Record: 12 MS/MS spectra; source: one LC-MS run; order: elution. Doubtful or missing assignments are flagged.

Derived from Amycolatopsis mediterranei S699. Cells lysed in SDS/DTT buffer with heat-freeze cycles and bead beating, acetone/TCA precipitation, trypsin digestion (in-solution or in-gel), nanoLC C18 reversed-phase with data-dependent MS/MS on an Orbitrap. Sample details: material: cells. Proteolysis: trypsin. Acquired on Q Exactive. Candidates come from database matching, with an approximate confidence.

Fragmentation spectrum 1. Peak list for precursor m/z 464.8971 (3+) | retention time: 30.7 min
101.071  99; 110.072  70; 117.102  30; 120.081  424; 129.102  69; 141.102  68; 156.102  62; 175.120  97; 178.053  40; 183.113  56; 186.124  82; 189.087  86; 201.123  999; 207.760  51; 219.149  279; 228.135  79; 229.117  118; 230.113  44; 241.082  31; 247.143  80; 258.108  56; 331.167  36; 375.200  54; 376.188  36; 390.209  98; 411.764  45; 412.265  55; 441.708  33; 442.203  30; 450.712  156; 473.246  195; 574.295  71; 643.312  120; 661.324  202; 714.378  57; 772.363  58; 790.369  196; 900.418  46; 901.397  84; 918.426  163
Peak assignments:
661.324 → b7-NH3
450.712 → y9^2
101.071 → a1
175.120 → y1
228.135 → b2
772.363 → y8
900.418 → y9
441.708 → y9-H2O^2
442.203 → y9-NH3^2
Proposed sequence: QVPAPQGDADAPAR
Confidence: 0.85

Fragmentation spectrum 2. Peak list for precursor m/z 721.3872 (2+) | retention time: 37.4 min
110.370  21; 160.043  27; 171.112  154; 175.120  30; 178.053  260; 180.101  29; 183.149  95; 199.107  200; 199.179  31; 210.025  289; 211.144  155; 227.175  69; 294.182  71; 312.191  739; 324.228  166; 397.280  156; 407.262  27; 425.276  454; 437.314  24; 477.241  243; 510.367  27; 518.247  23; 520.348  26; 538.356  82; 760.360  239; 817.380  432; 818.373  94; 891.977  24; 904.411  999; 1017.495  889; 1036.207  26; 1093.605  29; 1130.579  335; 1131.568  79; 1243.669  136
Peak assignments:
904.411 → y9
1017.495 → y10
312.191 → b3
425.276 → b4
817.380 → y8
1130.579 → y11
477.241 → y4
760.360 → y7
199.107 → b2
324.228 → PLI internal
397.280 → a4
211.144 → PL internal
171.112 → a2
1243.669 → y12
183.149 → PL-CO internal
538.356 → b5
294.182 → b3-H2O
227.175 → LI internal
199.179 → LI-CO internal
175.120 → y1
510.367 → a5
407.262 → b4-H2O
520.348 → b5-H2O
437.314 → PLII internal
Proposed sequence: TPLIISGPADQSSR
Confidence: 0.99

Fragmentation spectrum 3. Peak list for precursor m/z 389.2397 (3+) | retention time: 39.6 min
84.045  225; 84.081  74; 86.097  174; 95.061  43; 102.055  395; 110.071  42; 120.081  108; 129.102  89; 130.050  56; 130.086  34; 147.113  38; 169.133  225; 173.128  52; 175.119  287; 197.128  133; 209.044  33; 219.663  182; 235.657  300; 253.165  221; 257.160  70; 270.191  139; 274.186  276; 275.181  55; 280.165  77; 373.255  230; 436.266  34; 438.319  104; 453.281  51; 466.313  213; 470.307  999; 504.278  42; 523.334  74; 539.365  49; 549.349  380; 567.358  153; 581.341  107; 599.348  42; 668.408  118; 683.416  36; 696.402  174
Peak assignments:
470.307 → y4
102.055 → imm. E
549.349 → b5-H2O
235.657 → y4^2
175.119 → y1
274.186 → y2
373.255 → y3
169.133 → PV-CO internal
84.045 → imm. E-H2O
253.165 → b2-NH3
466.313 → b4
86.097 → imm. L/I
696.402 → b6
567.358 → b5
270.191 → b2
197.128 → PV internal
668.408 → a6
581.341 → y5-H2O
438.319 → a4
257.160 → y2-NH3
275.181 → b5-H2O^2
453.281 → y4-NH3
539.365 → a5
599.348 → y5
Proposed sequence: LRPVTEPVVR
Confidence: 0.99

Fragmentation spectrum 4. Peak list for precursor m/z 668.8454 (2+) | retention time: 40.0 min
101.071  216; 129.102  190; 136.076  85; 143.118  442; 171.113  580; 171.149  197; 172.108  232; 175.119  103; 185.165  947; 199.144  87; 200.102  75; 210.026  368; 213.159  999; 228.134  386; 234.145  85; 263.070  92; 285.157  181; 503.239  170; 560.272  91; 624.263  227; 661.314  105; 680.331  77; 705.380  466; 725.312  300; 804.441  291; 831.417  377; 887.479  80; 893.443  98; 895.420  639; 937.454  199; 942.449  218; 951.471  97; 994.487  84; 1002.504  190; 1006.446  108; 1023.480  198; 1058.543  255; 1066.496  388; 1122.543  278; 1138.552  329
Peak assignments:
1138.552 → y12
171.149 → a2
175.119 → y1
893.443 → y9
199.144 → b2
994.487 → y10
680.331 → y6
Proposed sequence: VVSGTGGVAFSAER
Confidence: 0.85
Lower-ranked matches: VAVDM[+15.9949]VTELQSK with an M+1 precursor [0.10]
Another sequence also explains some of the peaks.
Probable second peptide in the scan: VIVQGLTGSEGM[+15.9949]K (2+, m/z 667.85): b2 213.159, y6 624.263, y7 725.312, y9 895.420, y10 1023.480, y11 1122.543

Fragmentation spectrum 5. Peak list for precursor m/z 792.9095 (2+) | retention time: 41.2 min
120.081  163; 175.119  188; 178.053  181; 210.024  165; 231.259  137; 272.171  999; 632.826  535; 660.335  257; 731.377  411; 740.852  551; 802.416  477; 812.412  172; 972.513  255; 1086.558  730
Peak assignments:
1086.558 → y13
802.416 → y10
731.377 → y9
660.335 → y8
972.513 → y12
175.119 → y1
Proposed sequence: GVDGAVNGLAAGLGGGSGR
Confidence: 0.90

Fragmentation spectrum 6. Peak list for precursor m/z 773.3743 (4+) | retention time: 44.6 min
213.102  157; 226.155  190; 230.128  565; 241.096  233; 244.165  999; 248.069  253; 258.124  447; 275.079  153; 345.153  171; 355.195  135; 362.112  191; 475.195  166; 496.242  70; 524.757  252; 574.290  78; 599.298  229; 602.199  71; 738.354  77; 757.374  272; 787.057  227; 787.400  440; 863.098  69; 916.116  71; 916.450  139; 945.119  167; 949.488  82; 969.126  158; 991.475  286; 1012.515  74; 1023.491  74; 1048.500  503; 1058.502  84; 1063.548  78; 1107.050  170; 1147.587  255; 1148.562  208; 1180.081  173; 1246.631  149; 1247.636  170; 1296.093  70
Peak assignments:
244.165 → y2
230.128 → a2
1048.500 → y10
258.124 → b2
991.475 → y9
757.374 → y7
1147.587 → y11
248.069 → SC[+57.0215] internal
524.757 → y10^2
599.298 → y5
787.057 → y23^3
362.112 → SC[+57.0215]N internal
226.155 → y2-H2O
1180.081 → y23^2
345.153 → b3
1247.636 → y12+i
945.119 → y27^3
475.195 → SC[+57.0215]NI internal
275.079 → C[+57.0215]N internal
1246.631 → y12
916.450 → y26^3+i
355.195 → y3-H2O
574.290 → y11^2
1012.515 → y20^2
602.199 → b5-NH3
916.116 → y26^3
496.242 → y9^2
Proposed sequence: WASC[+57.0215]NIFSTQDHAAAAIVVGPHGTPEEPK
Confidence: 0.90

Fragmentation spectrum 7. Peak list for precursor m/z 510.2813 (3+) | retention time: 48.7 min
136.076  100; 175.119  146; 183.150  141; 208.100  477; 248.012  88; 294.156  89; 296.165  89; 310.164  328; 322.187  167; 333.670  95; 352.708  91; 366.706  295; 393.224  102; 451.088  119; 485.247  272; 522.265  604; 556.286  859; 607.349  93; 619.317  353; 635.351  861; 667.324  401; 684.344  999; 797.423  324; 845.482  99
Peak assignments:
684.344 → y5
635.351 → b6
556.286 → y4
522.265 → b5
667.324 → y5-NH3
797.423 → y6
366.706 → b7^2
485.247 → y3
322.187 → y2
175.119 → y1
393.224 → b4
136.076 → imm. Y
845.482 → b8
294.156 → b3
Proposed sequence: GVHVEIPLQAYFR
Confidence: 0.99

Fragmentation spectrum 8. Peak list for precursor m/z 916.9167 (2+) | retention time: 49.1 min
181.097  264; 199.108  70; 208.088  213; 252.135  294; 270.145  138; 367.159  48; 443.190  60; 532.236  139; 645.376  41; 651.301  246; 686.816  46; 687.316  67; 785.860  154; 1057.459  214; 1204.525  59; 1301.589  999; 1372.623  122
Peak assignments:
1301.589 → y12
252.135 → PTA-H2O internal
181.097 → PT-H2O internal
651.301 → y12^2
1057.459 → y10
785.860 → y15^2
532.236 → b5
270.145 → PTA internal
1372.623 → y13
199.108 → PT internal
687.316 → y13^2+i
443.190 → b4-H2O
1204.525 → y11
686.816 → y13^2
Proposed sequence: FDPTAPFGGYQESGFGR
Confidence: 0.90

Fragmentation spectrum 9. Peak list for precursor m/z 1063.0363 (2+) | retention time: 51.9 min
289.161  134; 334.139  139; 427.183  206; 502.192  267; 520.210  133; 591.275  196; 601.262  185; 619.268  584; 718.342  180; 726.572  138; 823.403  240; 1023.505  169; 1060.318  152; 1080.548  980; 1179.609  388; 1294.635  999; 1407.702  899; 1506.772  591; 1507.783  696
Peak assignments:
1294.635 → y12
1080.548 → y10
1407.702 → y13
1507.783 → y14+i
1506.772 → y14
619.268 → b6
1179.609 → y11
502.192 → b5-H2O
823.403 → y7
591.275 → a6
601.262 → b6-H2O
718.342 → b7
1023.505 → y9
334.139 → GEF internal
289.161 → y2
520.210 → b5
Proposed sequence: EGGEFVVIDVGSLNGTYVNR
Confidence: 0.90

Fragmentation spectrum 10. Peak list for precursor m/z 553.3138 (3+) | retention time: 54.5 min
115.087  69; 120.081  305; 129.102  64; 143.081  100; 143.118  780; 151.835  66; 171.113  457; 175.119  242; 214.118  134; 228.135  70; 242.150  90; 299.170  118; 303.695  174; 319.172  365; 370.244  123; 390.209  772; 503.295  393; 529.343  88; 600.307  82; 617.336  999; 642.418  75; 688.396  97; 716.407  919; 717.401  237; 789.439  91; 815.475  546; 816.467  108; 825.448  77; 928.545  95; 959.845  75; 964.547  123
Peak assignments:
617.336 → y6
716.407 → y7
143.118 → a2
390.209 → y4
815.475 → y8
171.113 → b2
503.295 → y5
319.172 → y3
175.119 → y1
214.118 → VN internal
299.170 → b4
242.150 → b3
600.307 → y6-NH3
825.448 → b10-H2O
228.135 → NL internal
Proposed sequence: GLAGVSGSTLVVNLAGSR
Confidence: 0.99

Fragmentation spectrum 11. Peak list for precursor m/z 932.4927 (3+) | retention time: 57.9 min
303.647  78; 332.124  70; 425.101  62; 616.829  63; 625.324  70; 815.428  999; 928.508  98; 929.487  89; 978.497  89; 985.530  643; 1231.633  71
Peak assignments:
815.428 → y7
985.530 → y9
928.508 → y8
978.497 → b9
1231.633 → b12-H2O
625.324 → b12^2
Proposed sequence: EVSQHQVGLLASVFDSLGLPEDVVTR
Confidence: 0.60

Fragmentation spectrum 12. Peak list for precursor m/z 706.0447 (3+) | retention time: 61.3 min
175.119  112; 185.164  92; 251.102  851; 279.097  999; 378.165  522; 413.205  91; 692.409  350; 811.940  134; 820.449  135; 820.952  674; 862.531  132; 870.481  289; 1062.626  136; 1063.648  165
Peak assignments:
279.097 → b2
251.102 → a2
378.165 → b3
820.449 → y15^2
811.940 → y15-NH3^2
862.531 → y8
175.119 → y1
Proposed sequence: DYVVPDDLHTVAVPVLAHR
Confidence: 0.90